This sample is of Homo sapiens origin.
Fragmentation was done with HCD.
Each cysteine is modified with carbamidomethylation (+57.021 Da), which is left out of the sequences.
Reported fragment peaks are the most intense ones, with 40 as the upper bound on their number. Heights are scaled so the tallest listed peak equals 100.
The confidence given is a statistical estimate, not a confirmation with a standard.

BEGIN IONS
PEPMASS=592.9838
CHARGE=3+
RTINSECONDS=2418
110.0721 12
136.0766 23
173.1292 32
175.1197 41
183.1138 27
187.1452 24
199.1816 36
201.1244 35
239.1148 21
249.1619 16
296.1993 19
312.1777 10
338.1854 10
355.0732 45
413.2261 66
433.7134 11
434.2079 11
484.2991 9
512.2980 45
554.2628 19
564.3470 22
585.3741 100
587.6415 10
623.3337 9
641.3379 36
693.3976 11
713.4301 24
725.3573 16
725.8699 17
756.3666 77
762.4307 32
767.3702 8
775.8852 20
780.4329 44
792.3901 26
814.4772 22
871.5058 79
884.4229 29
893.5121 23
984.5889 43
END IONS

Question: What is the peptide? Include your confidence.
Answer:
- LLTHVESLQDEVTHR, probability 0.99

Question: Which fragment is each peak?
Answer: immonium H 110.0721 | int(SL-CO) 173.1292 | y(1)+ 175.1197 | int(SL-H2O) 183.1138 | a(2)+ 199.1816 | int(SL) 201.1244 | int(TH) 239.1148 | y(2)+ 312.1777 | int(THV) 338.1854 | y(3)+ 413.2261 | y(7)-H2O++ 433.7134 | y(7)-NH3++ 434.2079 | y(4)+ 512.2980 | b(5)+ 564.3470 | y(5)-H2O+ 623.3337 | y(5)+ 641.3379 | b(6)+ 693.3976 | y(12)++ 725.3573 | y(6)+ 756.3666 | y(13)-NH3++ 767.3702 | y(13)++ 775.8852 | b(7)+ 780.4329 | y(7)+ 884.4229 | b(8)+ 893.5121

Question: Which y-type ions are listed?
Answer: y1, y2, y3, y4, y5, y6, y7, y12 and y13.

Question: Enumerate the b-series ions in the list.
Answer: b5, b6, b7 and b8.

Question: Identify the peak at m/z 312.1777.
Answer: The ion y(2)+ gives the peak at m/z 312.1777; it corresponds to the last 2 residues (HR), charge 1+.

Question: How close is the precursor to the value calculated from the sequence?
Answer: Calc. m/z 592.9795, error +7.3 ppm.